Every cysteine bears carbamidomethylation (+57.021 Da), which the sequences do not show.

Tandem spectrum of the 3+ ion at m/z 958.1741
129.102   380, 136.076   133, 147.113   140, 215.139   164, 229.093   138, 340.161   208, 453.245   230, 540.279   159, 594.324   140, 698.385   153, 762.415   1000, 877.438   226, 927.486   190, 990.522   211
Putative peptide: KVNQLDTQLTLNNADTLIDPAGNLYK
Posterior probability: 90%
Other candidates: none found
PTMs: none
Molecular formula: C125H206N34O43
Explained intensity: 95%
Cleavages seen: 7 of 25
Precursor neutral mass: 2871.500 Da
Stretches of unproven order: K1-D6, T7-Q8, L9-L17, P20-A21, G22-Y25
Matched peaks:
147.113: y1
594.324: y5
762.415: y7
877.438: y8
990.522: y9
698.385: b6
927.486: b8
129.102: y1-H2O
453.245: b4-NH3
215.139: internal-LT
229.093: internal-NN
340.161: internal-PAGN
136.076: immonium Y

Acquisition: Peptides were produced with trypsin as the protease. Data were collected on Q Exactive.